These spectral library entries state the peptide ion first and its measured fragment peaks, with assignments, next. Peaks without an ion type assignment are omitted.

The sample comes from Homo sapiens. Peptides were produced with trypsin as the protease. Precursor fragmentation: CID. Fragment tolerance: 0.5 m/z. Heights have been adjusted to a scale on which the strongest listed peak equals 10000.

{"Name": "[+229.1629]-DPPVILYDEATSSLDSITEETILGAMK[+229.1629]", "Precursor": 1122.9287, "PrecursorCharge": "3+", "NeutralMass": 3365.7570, "peaks": [[345.22,1023,"b1"],[376.17,3552,"y1"],[507.31,5347,"y2"],[508.25,907,"y2 isotope"],[578.27,1794,"y3"],[635.28,9912,"y4"],[636.31,1379,"y4 isotope"],[748.42,6396,"y5"],[749.33,1602,"y5 isotope"],[864.42,1652,"b6"],[1013.32,1144,"y17(2+)"],[1091.55,2054,"y8"],[1253.87,1119,"b21(2+)"],[1301.60,10000,"b22-18(2+)"],[1310.16,1333,"b22(2+)"],[1342.57,1405,"b10"],[1367.09,2705,"b23(2+)"],[1431.03,3301,"b25(2+)"],[1443.74,1210,"b11"],[1530.85,1038,"b12"]]}
Certainty: 99%